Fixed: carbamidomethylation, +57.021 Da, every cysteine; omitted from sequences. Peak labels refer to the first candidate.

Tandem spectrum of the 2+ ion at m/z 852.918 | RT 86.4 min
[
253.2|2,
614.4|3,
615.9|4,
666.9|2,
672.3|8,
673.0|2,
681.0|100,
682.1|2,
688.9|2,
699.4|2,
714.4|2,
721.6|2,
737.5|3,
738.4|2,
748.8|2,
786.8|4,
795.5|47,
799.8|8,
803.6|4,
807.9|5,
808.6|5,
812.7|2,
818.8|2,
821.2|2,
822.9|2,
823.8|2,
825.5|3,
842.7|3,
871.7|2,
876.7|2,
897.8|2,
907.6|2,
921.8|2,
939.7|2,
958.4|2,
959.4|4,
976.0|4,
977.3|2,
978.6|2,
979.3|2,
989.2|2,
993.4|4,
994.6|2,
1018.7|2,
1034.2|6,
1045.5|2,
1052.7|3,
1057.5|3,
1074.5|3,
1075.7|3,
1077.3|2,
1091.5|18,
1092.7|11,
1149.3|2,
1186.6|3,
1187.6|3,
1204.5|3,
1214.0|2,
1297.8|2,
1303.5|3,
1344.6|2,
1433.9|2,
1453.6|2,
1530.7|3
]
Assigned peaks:
ion	m/z
b5	614.4
y10-NH3^2 or y10-H2O^2	672.3
y10^2	681.0
y12^2	795.5
b8	1057.5
y8-NH3	1074.5
y8	1091.5
y8 M+1	1092.7
b9-H2O	1186.6
b9	1204.5
b10	1303.5
b12	1530.7
Best hit: DNDIRPWCFVLNR
Probability: 0.99
PTMs: only the fixed ones
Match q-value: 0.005
From protein: Coagulation factor XII (F12, P00748)
Observed mass: 1703.821 Da
Termini: one end was not made by the enzyme

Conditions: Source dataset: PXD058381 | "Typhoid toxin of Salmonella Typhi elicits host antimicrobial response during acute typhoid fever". The sample analysed here came from Homo sapiens. Conditions of this sample: material: blood plasma, immunodepleted of 14 abundant proteins. The peptides come from proteins digested with trypsin. How were the spectra acquired? On LTQ Orbitrap Elite, using CID. Fragment masses are of low resolution, good to about 0.5 m/z.